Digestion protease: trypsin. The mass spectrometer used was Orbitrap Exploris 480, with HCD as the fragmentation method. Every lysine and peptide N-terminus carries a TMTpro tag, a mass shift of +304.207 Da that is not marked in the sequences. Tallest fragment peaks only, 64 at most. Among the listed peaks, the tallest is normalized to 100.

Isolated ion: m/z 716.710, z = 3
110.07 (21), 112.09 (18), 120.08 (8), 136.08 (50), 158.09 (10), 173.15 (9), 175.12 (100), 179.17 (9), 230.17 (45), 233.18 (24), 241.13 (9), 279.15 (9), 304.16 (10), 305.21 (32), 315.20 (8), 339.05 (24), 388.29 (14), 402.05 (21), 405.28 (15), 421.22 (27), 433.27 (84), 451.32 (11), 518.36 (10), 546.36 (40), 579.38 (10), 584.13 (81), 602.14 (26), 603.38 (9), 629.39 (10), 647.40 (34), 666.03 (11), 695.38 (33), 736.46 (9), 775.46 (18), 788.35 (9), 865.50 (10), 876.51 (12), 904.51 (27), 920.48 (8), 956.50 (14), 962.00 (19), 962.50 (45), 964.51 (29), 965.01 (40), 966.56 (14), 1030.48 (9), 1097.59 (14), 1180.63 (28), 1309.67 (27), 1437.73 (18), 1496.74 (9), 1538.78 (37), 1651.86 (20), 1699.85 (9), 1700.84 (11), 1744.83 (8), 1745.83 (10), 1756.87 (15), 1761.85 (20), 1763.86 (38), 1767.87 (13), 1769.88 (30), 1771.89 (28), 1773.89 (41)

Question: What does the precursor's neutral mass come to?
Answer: 2147.108 Da, from (m/z − 1.00728) × 3.

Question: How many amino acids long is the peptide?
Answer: Residues: 12.

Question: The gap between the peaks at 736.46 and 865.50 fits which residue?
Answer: Between the peaks lies a gap of 129.04, matching glutamate (E), for which the residue mass is 129.04.

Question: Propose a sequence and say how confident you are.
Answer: {"QLTQEM[+15.9949]MTEKER": "high, 95%"}

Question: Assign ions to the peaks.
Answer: 112.09: immonium R-17; 158.09: y1-17; 175.12: y1; 304.16: y2; 305.21: cleaved tag; 405.28: a1; 433.27: b1; 518.36: a2; 546.36: b2; 629.39: b3-18; 647.40: b3; 695.38: prec-64^3; 736.46: y3; 775.46: b4; 865.50: y4; 876.51: a5; 904.51: b5; 966.56: y5; 1097.59: y6; 1180.63: y7-64; 1309.67: y8-64; 1437.73: y9-64; 1538.78: y10-64; 1651.86: y11-64